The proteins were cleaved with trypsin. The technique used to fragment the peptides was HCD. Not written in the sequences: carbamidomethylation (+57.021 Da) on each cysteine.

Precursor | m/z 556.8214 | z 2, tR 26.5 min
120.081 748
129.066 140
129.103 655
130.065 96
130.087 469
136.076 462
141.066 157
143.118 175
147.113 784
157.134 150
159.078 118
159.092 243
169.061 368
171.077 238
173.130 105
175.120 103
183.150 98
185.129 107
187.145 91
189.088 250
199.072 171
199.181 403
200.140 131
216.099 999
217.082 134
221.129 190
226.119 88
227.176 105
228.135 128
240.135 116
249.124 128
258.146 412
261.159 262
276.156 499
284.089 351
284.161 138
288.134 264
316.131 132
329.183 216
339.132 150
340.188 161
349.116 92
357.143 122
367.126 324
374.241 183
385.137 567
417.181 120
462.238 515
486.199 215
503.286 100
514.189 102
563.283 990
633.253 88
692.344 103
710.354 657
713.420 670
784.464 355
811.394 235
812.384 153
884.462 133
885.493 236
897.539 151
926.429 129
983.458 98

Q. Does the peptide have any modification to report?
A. No reportable modification.

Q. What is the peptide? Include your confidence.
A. TNIAPIELNK
ID confidence: 0.99
Runners-up: none found

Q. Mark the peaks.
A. 129.103: y1-H2O, 130.087: y1-NH3, 147.113: y1, 199.072: b2-NH3, 216.099: b2, 261.159: y2, 329.183: b3, 340.188: PIE internal, 374.241: y3, 503.286: y4, 713.420: y6, 784.464: y7, 897.539: y8
Further peaks fit a co-eluting peptide: EGDTFTWEK (2+, m/z 556.75): 276.156: y2, 462.238: y3, 563.283: y4, 710.354: y5, 926.429: y7